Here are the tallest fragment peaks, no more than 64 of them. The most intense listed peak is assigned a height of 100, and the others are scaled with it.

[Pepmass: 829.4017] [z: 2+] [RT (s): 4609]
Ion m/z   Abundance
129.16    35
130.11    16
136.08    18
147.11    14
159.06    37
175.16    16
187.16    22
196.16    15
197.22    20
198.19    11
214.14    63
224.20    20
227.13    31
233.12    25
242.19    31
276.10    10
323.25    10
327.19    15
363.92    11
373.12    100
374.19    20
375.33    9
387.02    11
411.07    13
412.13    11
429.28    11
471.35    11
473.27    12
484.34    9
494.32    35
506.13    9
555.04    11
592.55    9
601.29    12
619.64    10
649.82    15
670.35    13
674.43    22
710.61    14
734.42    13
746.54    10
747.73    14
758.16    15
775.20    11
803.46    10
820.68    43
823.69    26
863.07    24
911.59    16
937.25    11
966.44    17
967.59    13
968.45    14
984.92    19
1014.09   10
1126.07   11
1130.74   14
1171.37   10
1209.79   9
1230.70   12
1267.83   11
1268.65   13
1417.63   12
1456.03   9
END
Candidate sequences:
1. QIWTYYEAMVPEK (confidence 0.99)
Monoisotopic mass: 1656.7858 Da | Precursor mass error: +1.8 ppm | Intensity explained: 42% | Cleavages seen: 6 of 12 | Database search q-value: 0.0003 | Neutral mass: 1656.789 Da | Stretches of unproven order: Q1-I2, T4-Y6, E7-V10
Assigned peaks:
373.12 → y3
214.14 → a2
820.68 → p-H2O^2+
159.06 → imm W
129.16 → y1-H2O
242.19 → b2
674.43 → y6 or b5-H2O
374.19 → y3 isotope
224.20 → b2-H2O
136.08 → imm Y
966.44 → y8 or b7-H2O
147.11 → y1
411.07 → b3-NH3
1268.65 → b10-NH3
1230.70 → y10
803.46 → y7
276.10 → y2

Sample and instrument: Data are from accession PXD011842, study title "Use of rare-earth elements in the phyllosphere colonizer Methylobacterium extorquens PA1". The sample derives from Methylorubrum extorquens PA1. Recorded for this sample: strain: PA1; material: bacterial cells; setting: in planta (Arabidopsis thaliana phyllosphere). Peptides were generated by digestion with trypsin. The fragmentation method was HCD, and the measurements were made on Orbitrap Fusion. Fragment masses are of low resolution, good to about 0.5 m/z.